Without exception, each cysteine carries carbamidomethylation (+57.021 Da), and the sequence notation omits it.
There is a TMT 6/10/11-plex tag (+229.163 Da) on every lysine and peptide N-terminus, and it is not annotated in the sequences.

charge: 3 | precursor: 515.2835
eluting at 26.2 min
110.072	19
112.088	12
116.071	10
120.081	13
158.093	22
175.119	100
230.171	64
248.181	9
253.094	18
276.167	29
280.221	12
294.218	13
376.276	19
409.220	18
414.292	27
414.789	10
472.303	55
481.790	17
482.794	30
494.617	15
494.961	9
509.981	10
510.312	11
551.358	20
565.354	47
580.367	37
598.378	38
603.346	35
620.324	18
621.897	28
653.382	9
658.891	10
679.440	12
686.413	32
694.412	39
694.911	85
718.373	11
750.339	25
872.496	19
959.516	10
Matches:
1. AIPSPVSNSADTR 80%
Neutral mass: 1542.829 Da
Assigned peaks: 112.088 imm R-NH3, 158.093 y1-NH3, 175.119 y1, 230.171 whole tag, 276.167 y2, 414.292 b2, 580.367 b4-H2O, 598.378 b4, 750.339 y7

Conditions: Material from Rattus norvegicus was analysed. Recorded for this sample: material: adenohypophysis; multiplexed conditions: negative control and GnRH (gonadorelin) treated. Enzyme used for proteolysis: trypsin. These are HCD spectra acquired on Q Exactive HF.